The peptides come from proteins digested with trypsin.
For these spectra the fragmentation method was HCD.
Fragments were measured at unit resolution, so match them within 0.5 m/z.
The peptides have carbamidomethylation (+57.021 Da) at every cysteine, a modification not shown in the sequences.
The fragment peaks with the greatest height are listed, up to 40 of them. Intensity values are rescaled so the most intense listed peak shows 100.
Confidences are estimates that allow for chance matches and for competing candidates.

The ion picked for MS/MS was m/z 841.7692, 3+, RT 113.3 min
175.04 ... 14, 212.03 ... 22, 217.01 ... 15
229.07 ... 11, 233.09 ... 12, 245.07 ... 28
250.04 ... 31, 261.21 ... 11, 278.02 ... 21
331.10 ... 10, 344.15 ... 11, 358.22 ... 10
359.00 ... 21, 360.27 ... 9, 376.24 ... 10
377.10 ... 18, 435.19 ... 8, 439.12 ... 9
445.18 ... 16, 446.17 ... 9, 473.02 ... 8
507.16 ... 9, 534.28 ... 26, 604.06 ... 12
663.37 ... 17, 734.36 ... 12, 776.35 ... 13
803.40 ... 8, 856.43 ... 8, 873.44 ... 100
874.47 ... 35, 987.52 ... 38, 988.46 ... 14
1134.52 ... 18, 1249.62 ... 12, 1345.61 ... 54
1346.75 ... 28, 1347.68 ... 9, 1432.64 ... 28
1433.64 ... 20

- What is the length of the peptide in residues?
  Number of residues: 21.

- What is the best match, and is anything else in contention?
  * NYVEDIPFLSPNFNPLEVFIR: 99%

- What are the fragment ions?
  175.04 (y1), 250.04 (a2), 278.02 (b2), 359.00 (b3-H2O), 377.10 (b3), 435.19 (y3), 534.28 (y4), 604.06 (b5-NH3), 663.37 (y5), 734.36 (b6), 776.35 (y6), 856.43 (y7-NH3), 873.44 (y7), 987.52 (y8), 988.46 (y8+i), 1134.52 (y9), 1345.61 (y11), 1346.75 (y11+i), 1432.64 (y12), 1433.64 (y12+i)

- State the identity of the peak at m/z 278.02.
  Ion b2 is the peak at m/z 278.02: the first 2 residues (NY), charge 1+.